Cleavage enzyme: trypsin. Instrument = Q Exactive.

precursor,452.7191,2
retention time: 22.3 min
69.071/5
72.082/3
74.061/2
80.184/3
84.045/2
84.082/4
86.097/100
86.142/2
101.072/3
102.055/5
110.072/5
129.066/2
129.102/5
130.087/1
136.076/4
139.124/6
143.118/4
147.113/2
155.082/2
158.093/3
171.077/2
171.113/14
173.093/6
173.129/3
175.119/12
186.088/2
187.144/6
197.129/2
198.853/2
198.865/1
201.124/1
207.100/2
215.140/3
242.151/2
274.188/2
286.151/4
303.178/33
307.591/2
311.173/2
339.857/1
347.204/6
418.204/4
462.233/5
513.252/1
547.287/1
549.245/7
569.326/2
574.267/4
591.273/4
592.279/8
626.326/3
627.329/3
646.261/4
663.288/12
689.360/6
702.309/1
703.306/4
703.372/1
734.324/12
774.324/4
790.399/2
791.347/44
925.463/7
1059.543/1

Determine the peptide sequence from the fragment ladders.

The neutral mass calculated from the precursor m/z 452.7191 and charge 2+ is 903.424 Da.

y ladder, read from the C-terminal end, beginning with water plus a proton (19.018):
y1 175.119: +156.101 = R
y2 303.178: +128.059 = Q
y3 418.204: +115.026 = D
y4 549.245: +131.041 = M
y5 663.288: +114.043 = N
y6 734.324: +71.036 = A
y7 791.347: +57.023 = G
Remaining mass between the last y ion and MH+: 113.08 = L/I

Reading from the N-terminal end, the b series starts at a proton (1.007):
b2 171.113: +170.106 = a mass that would fit A + V, or G + L/I
b3 242.151: +71.038 = A

It matches IGANMDQR, which is 903.423 Da by calculation. Telling L from I takes more than these masses.

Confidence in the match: secure
Peak assignments:
y1 175.119
y2 303.178
y3 418.204
y4 549.245
y5 663.288
y6 734.324
y7 791.347
b2 171.113
b3 242.151
y1-NH3 158.093
y2-NH3 286.151
y5-NH3 646.261
y7-NH3 774.324
a2 143.118
internal GA 129.066
internal AN 186.088
imm. Q-NH3 84.045
imm. L/I 86.097
imm. Q 101.072